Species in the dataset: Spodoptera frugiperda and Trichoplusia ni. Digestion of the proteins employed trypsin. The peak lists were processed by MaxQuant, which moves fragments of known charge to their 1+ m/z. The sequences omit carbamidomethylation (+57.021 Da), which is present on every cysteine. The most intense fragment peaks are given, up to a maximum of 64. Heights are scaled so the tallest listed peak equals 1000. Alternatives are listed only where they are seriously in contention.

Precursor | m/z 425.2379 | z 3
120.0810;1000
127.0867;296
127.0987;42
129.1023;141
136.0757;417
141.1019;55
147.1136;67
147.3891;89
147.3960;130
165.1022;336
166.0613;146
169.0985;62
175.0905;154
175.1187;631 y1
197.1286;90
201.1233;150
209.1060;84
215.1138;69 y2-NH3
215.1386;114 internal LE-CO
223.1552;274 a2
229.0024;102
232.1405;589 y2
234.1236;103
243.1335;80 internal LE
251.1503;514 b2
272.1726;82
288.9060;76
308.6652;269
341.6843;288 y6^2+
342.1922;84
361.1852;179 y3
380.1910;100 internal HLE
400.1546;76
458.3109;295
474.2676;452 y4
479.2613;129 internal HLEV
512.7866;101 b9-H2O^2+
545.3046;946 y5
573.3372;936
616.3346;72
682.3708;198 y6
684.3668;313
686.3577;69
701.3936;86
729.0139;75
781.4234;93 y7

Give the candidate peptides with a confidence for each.
LHLEVHALEGR
Probability: 99%

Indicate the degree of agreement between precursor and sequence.
Calculated m/z 425.2386 implies an error of -1.6 ppm.